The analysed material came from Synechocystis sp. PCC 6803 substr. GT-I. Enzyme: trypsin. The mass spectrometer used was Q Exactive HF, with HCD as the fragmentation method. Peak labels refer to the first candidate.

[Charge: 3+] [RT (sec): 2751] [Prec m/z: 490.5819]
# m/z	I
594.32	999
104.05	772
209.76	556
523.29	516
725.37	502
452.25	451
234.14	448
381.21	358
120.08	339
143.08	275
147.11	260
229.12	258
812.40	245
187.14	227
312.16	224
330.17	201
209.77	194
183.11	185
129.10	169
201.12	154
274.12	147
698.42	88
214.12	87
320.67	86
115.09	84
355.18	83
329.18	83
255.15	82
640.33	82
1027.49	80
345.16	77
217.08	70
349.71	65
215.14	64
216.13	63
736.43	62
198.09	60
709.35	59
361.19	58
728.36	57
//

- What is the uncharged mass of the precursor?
  1468.724 Da. Working: subtract the proton mass 1.00728 from the m/z, then multiply by 3.

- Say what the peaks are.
  147.11 y1 | 234.14 y2 | 381.21 y3 | 452.25 y4 | 523.29 y5 | 594.32 y6 | 725.37 y7 | 812.40 y8 | 1027.49 y10 | 229.12 b2 | 330.17 b3 | 129.10 y1-H2O | 216.13 y2-H2O | 312.16 b3-H2O | 640.33 b6-H2O | 201.12 a2 | 115.09 int AA-CO | 143.08 int AA | 187.14 int TI-CO | 214.12 int AAA | 215.14 int TI | 217.08 int DT | 274.12 int MAA | 329.18 int TIN | 345.16 int MAAA | 361.19 int AAAF | 104.05 immonium M | 120.08 immonium F

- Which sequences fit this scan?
  LDTINTSMAAAFSK (99%)

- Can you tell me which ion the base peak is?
  m/z 594.32: y6, the last 6 residues (AAAFSK), charge 1+.

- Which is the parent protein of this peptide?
  Small ribosomal subunit protein bS20 (rpsT, P73336), residues 51 to 64.

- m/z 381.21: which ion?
  m/z 381.21 corresponds to y3, i.e. the last 3 residues (FSK), charge 1+.

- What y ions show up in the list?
  y1, y2, y3, y4, y5, y6, y7, y8 and y10.